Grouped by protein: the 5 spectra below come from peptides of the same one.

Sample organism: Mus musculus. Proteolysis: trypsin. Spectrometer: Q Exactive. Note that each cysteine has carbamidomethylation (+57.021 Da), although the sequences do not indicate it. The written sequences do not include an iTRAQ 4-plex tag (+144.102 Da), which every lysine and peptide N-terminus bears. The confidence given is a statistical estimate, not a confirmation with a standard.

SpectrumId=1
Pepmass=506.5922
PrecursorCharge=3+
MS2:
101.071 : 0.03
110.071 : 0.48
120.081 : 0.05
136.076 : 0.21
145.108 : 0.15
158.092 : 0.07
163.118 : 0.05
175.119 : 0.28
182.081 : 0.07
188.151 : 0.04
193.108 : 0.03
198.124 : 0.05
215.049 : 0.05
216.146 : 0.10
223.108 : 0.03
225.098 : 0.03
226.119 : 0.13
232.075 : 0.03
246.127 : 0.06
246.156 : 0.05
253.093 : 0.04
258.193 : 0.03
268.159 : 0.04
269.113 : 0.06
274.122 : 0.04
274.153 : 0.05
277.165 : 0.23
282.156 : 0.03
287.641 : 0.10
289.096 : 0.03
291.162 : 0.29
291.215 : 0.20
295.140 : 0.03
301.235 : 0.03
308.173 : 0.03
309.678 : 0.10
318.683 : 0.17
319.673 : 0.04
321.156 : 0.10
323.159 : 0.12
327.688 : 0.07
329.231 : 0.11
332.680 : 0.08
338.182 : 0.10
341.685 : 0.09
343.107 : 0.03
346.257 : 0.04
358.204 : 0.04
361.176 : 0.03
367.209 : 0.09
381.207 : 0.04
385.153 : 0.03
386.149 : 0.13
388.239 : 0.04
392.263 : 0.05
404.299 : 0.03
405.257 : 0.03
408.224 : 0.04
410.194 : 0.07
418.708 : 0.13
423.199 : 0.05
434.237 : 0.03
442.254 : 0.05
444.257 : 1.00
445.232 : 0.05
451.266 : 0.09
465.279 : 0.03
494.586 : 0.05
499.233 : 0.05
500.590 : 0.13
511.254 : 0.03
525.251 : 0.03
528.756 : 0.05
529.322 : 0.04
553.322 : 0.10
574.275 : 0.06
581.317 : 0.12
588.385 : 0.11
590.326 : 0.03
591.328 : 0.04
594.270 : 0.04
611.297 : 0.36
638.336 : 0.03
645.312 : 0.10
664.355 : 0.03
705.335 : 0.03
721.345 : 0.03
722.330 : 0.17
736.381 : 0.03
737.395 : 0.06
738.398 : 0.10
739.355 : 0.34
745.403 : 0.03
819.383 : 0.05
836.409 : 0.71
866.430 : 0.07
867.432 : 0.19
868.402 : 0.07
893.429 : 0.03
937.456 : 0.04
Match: AIDHTPQCIYR
How sure: 99%
Identified fragments:
101.07 → immonium Q
110.07 → immonium H
136.08 → immonium Y
145.11 → whole tag
158.09 → y1-NH3+
175.12 → y1+
188.15 → a1+
198.12 → internal PQ-CO
216.15 → b1+
225.10 → internal DH-CO
226.12 → internal PQ
246.13 → internal CI-CO
253.09 → internal DH
274.12 → internal CI
282.16 → b4-H2O++
289.10 → internal QC
291.16 → b4++
301.24 → a2+
321.16 → y2-NH3+
329.23 → b2+
332.68 → b5-H2O++
338.18 → y2+
341.69 → b5++
381.21 → b6-H2O++
386.15 → internal PQC
410.19 → y6-NH3++
418.71 → y6++
434.24 → y3-NH3+
444.26 → b3+
445.23 → b7-H2O++
451.27 → y3+
499.23 → internal PQCI
500.59 → prec-H2O+++
525.25 → b8-H2O++
528.76 → y8-H2O++
553.32 → a4+
581.32 → b4+
594.27 → y4-NH3+
611.30 → y4+
664.36 → b5-H2O+
722.33 → y5-NH3+
739.36 → y5+
819.38 → y6-NH3+
836.41 → y6+
937.46 → y7+

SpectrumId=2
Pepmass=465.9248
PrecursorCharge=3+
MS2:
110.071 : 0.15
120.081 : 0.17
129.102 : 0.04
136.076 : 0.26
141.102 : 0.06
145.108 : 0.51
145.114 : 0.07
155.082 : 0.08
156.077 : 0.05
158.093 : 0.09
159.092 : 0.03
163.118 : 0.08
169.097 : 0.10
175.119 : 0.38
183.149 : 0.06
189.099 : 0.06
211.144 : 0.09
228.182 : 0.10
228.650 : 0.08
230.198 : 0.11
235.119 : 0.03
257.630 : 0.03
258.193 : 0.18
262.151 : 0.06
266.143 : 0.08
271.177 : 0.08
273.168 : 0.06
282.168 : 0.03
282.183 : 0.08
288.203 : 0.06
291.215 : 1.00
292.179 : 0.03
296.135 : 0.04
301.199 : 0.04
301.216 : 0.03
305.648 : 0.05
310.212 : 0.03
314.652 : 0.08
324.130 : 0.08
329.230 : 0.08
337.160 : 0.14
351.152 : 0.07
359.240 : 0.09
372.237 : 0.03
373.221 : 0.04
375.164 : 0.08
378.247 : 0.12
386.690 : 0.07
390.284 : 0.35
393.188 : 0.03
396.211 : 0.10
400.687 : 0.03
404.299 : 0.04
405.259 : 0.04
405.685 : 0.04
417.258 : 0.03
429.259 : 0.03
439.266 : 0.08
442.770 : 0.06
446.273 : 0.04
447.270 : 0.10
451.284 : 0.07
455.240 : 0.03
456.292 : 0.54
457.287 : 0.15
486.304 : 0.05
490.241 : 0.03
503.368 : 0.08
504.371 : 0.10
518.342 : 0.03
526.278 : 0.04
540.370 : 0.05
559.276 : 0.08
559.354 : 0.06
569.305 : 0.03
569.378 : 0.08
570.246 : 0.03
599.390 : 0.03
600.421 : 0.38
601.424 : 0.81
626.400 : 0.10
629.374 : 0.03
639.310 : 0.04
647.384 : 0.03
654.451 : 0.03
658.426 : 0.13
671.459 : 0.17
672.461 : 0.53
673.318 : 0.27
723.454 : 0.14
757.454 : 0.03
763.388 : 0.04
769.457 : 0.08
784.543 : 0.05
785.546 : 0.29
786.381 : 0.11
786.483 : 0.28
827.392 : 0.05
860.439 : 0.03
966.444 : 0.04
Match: HNYNPGLPALR
How sure: 99%
Identified fragments:
110.07 → immonium H
136.08 → immonium Y
145.11 → whole tag
158.09 → y1-NH3+
175.12 → y1+
228.65 → y4++
271.18 → y2-NH3+
282.17 → b1+
282.18 → internal LPA
288.20 → y2+
337.16 → b4++
359.24 → y3+
375.16 → internal YNP
396.21 → b2+
405.69 → b6-NH3++
439.27 → y4-NH3+
456.29 → y4+
559.28 → b3+
569.38 → y5+
626.40 → y6+
673.32 → b4+
723.45 → y7+
827.39 → b6+

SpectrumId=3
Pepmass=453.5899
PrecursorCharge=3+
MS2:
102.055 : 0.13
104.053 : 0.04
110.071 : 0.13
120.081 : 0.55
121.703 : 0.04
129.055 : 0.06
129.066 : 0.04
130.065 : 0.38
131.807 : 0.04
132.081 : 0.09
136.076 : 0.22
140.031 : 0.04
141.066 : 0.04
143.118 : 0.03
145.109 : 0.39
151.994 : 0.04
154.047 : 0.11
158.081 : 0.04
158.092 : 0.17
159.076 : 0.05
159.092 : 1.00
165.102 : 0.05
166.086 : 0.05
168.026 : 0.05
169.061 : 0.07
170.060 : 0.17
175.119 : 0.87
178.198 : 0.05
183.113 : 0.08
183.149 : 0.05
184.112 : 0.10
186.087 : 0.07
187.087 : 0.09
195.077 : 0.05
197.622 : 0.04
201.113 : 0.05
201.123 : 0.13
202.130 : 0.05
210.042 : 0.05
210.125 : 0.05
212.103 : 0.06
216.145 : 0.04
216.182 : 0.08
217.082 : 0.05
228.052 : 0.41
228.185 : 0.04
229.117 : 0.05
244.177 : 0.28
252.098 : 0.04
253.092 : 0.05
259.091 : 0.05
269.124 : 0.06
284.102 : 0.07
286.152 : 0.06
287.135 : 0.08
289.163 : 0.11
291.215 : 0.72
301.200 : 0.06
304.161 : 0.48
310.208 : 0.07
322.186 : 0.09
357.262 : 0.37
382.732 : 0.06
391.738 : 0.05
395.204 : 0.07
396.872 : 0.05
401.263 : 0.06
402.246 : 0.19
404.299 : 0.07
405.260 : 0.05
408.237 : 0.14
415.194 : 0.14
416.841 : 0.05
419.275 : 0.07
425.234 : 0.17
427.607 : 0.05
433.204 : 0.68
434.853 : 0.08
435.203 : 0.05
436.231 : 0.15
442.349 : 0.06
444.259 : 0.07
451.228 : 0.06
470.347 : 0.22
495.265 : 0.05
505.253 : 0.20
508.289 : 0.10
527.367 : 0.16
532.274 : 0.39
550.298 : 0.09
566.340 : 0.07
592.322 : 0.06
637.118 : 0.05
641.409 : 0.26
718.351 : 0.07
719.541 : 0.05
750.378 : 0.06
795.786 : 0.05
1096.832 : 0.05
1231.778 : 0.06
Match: VLLGNWVEER
How sure: 99%
Identified fragments:
102.06 → immonium E
145.11 → whole tag
158.09 → y1-NH3+
159.09 → immonium W
175.12 → y1+
216.18 → a1+
244.18 → b1+
286.15 → y2-H2O+
287.14 → y2-NH3+
304.16 → y2+
357.26 → b2+
415.19 → y3-H2O+
433.20 → y3+
442.35 → a3+
470.35 → b3+
527.37 → b4+
532.27 → y4+
641.41 → b5+
718.35 → y5+

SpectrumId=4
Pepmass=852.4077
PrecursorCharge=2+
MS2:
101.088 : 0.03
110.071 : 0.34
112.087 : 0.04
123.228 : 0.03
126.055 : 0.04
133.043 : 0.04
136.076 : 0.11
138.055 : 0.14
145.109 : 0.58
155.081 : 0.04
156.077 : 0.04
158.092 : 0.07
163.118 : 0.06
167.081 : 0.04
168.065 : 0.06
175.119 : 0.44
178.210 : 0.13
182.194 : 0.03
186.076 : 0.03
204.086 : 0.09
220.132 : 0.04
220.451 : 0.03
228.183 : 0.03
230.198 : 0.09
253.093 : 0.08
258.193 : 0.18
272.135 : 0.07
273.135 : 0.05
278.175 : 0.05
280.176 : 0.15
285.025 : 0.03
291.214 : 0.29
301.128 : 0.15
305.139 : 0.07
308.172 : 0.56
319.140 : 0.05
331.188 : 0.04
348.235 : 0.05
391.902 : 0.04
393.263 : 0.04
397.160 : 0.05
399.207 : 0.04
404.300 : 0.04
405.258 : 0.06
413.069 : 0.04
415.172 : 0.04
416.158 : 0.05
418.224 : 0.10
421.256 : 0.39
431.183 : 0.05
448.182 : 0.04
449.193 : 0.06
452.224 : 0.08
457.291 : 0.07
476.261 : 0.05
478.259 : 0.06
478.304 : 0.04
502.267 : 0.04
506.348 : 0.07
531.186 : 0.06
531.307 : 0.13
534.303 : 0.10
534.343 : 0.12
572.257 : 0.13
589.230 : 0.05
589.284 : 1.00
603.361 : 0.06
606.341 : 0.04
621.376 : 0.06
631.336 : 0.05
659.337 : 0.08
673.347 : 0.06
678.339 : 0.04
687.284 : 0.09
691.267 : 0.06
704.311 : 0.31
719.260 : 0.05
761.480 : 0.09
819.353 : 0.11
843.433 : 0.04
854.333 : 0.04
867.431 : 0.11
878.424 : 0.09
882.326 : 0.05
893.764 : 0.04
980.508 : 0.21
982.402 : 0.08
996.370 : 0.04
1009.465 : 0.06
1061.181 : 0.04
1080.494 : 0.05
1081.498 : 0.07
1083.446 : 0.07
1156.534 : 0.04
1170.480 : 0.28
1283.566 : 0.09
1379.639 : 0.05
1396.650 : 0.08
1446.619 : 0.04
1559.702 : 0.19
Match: YLISTYDDHYNR
How sure: 99%
Identified fragments:
110.07 → immonium H
112.09 → immonium R-NH3
136.08 → immonium Y
145.11 → whole tag
158.09 → y1-NH3+
175.12 → y1+
253.09 → internal DH
272.14 → y2-NH3+
273.14 → internal HY-CO
280.18 → a1+
301.13 → internal HY
308.17 → b1+
393.26 → a2+
415.17 → internal HYN
416.16 → internal DHY
421.26 → b2+
452.22 → y3+
506.35 → a3+
531.19 → internal YDDH
534.34 → b3+
572.26 → y4-NH3+
589.28 → y4+
603.36 → b4-H2O+
621.38 → b4+
687.28 → y5-NH3+
704.31 → y5+
982.40 → y7+
1083.45 → y8+
1170.48 → y9+
1283.57 → y10+
1396.65 → y11+

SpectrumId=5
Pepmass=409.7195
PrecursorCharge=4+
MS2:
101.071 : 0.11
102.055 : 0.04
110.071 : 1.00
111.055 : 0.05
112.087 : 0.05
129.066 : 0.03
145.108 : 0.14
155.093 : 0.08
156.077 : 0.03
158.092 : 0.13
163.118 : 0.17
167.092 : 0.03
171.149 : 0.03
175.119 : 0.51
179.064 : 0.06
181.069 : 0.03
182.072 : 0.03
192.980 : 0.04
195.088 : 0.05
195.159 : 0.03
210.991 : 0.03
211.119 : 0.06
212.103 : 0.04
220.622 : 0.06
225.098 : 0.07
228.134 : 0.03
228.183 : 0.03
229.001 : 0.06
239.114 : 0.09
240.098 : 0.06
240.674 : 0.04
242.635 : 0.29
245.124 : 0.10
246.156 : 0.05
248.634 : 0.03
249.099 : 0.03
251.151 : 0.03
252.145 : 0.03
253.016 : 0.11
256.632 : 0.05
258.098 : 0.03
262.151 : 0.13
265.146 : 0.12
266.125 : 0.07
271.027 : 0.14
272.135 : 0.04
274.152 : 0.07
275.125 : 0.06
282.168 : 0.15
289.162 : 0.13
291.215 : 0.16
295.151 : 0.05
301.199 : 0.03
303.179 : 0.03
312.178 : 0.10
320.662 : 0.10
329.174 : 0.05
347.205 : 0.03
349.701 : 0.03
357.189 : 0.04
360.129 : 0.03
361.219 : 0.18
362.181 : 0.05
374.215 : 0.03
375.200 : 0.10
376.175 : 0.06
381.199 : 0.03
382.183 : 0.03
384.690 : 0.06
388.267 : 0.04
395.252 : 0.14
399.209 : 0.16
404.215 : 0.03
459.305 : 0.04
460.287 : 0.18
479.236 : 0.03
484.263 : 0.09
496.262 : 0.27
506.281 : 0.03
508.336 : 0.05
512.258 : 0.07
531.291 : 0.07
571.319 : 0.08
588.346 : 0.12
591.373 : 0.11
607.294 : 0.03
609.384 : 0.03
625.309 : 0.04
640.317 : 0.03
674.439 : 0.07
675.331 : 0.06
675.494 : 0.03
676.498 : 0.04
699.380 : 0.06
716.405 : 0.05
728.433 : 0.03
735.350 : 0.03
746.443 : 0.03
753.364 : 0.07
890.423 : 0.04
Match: HLITHHQEPSHR
How sure: 99%
Identified fragments:
101.07 → immonium Q
102.06 → immonium E
110.07 → immonium H
112.09 → immonium R-NH3
145.11 → whole tag
158.09 → y1-NH3+
175.12 → y1+
248.63 → y4++
282.17 → b1+
295.15 → y2-NH3+
312.18 → y2+
376.18 → internal THH
381.20 → y3-H2O+
382.18 → y3-NH3+
395.25 → b2+
399.21 → y3+
479.24 → y4-NH3+
496.26 → y4+
506.28 → b7++
508.34 → b3+
591.37 → b4-H2O+
607.29 → y5-H2O+
609.38 → b4+
625.31 → y5+
728.43 → b5-H2O+
735.35 → y6-H2O+
746.44 → b5+
753.36 → y6+
890.42 → y7+

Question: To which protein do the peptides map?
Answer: Cilia- and flagella-associated protein 107 (Cfap107, Q4KKZ1).

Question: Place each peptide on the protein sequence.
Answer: VLLGNWVEER (28-37), AIDHTPQCIYR (43-53), HLITHHQEPSHR (83-94), YLISTYDDHYNR (95-106), HNYNPGLPALR (107-117).

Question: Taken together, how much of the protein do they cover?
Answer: 29% of the sequence (56 out of 196 residues).